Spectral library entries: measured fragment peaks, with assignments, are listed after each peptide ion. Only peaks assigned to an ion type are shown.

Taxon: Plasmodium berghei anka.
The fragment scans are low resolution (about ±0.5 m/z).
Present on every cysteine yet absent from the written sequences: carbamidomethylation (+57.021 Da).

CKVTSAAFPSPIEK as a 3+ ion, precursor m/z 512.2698
[
peak 147.13 / 11 [y1]
peak 276.13 / 17 [y2]
peak 335.91 / 38 [y6²⁺]
peak 486.28 / 62 [y4]
peak 487.28 / 15 [y4 iso1]
peak 524.26 / 15 [y10²⁺]
peak 573.28 / 29 [y5]
peak 576.27 / 13 [b5]
peak 647.30 / 21 [b6]
peak 652.38 / 10 [y6-H2O]
peak 670.32 / 100 [y6]
peak 671.32 / 36 [y6 iso1]
peak 700.30 / 12 [b7-H2O]
peak 718.27 / 52 [b7]
peak 719.26 / 18 [b7 iso1]
peak 817.38 / 12 [y7]
]
P(correct): 99%

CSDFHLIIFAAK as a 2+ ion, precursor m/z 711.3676
[
peak 129.09 / 56 [y1-H2O]
peak 147.13 / 65 [y1]
peak 218.24 / 36 [y2]
peak 248.12 / 100 [b2]
peak 289.15 / 26 [y3]
peak 363.08 / 33 [b3]
peak 436.23 / 25 [y4]
peak 549.14 / 51 [y5]
peak 619.22 / 20 [a5]
peak 647.28 / 30 [b5]
peak 760.23 / 39 [b6]
peak 761.19 / 22 [b6 iso1]
peak 873.26 / 40 [b7]
peak 912.43 / 20 [y8]
peak 986.33 / 35 [b8]
]
P(correct): 99%